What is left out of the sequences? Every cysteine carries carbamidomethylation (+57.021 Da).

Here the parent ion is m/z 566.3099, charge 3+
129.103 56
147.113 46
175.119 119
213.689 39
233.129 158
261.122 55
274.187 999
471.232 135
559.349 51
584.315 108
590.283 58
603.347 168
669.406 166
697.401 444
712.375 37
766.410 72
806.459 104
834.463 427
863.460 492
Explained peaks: y1 175.119 | y2 274.187 | y5 603.347 | y6 766.410 | y7 863.460 | b4 471.232 | b5 584.315 | b6 697.401 | b7 834.463 | b12 2+ 712.375 | a6 669.406 | a7 806.459 | int(PY-CO) 233.129 | int(PY) 261.122 | int(PYTLD) 590.283
Hits:
- RANEILHPYTLDVR, probability 99%
Mods: none
Monoisotopic mass: 1695.9057 Da
Intensity explained: 95%
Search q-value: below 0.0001
Precursor neutral mass: 1695.908 Da
Residues the ladder does not order: R1-E4, T10-D12

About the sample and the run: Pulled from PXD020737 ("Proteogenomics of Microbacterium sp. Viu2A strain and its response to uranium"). The biological source of the sample is Microbacterium sp. Protease used: trypsin. Instrument: Q Exactive HF.